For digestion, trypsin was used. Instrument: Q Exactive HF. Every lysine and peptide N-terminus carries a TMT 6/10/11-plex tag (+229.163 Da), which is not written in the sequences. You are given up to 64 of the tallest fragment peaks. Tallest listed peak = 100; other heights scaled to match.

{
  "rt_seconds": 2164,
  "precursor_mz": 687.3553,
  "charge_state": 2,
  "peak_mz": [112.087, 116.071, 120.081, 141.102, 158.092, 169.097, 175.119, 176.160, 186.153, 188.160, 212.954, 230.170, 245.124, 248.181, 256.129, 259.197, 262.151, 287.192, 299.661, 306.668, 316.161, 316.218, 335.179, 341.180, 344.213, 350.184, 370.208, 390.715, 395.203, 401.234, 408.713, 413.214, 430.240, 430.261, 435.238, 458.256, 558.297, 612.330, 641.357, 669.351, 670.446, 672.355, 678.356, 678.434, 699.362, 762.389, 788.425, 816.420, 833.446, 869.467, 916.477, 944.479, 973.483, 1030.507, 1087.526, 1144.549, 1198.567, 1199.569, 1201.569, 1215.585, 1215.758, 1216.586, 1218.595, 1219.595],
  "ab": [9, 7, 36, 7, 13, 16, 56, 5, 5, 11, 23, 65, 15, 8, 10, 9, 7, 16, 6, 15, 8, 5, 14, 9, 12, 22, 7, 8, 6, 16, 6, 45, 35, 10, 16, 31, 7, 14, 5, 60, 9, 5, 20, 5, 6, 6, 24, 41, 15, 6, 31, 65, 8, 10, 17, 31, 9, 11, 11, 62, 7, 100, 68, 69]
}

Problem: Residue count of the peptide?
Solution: 13 residues long.

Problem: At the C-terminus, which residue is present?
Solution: That is arginine (R).

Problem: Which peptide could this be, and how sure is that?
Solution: GGGGPGGFQPASR, confident, 99%

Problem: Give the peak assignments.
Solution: Imm-R-NH3 at 112.087 | Imm-F at 120.081 | PA-CO internal at 141.102 | y1-NH3 at 158.092 | PA internal at 169.097 | y1 at 175.119 | tag ion at 230.170 | y2-NH3 at 245.124 | PAS internal at 256.129 | a1 at 259.197 | y2 at 262.151 | b1 at 287.192 | y3-NH3 at 316.161 | a2 at 316.218 | b2 at 344.213 | b3 at 401.234 | y4-NH3 at 413.214 | y4 at 430.240 | a4 at 430.261 | b4 at 458.256 | y5 at 558.297 | b6 at 612.330 | a7 at 641.357 | b7 at 669.351 | prec-H2O++ at 678.356 | y7 at 762.389 | a8 at 788.425 | b8 at 816.420 | a9 at 916.477 | b9 at 944.479 | y10 at 973.483 | y11 at 1030.507 | y12 at 1087.526